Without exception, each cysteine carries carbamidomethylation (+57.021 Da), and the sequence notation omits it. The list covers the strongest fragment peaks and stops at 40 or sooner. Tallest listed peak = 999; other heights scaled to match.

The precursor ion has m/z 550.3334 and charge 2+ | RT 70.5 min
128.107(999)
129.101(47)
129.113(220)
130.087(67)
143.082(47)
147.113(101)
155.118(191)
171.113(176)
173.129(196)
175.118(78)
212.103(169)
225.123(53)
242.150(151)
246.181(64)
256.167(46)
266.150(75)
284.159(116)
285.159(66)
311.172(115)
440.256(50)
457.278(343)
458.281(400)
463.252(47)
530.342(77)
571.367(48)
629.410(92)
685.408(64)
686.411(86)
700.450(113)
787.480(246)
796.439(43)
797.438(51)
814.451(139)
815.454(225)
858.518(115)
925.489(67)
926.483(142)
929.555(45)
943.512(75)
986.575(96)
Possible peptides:
#1 LGAASAVNLKR (0.99)
Modified residues: none; Calculated monoisotopic mass: 1098.6509 Da; Bond coverage: 8 of 10; Protein match: Mitochondrial aldehyde dehydrogenase (692889, Q2F5Y9); Protein positions: 242-252; Cleavage: one end was not made by the enzyme; Order not fixed by the main ion series: N8-K10
Fragment ions: y(1)+ 175.118; y(4)+ 530.342; y(5)+ 629.410; y(6)+ 700.450; y(7)+ 787.480; y(8)+ 858.518; y(9)+ 929.555; y(10)+ 986.575; b(2)+ 171.113; b(3)+ 242.150; Imm-R 129.113

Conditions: organism=Bombyx mori. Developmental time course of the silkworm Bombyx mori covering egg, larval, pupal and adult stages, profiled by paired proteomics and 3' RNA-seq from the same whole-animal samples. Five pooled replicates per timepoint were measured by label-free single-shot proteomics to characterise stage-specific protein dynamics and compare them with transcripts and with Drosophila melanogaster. Experimental condition: material: whole animal; time: egg, freshly laid (white); stage: egg. Digestion enzyme: trypsin. The instrument in this experiment was Orbitrap Exploris 480; ions were fragmented by HCD.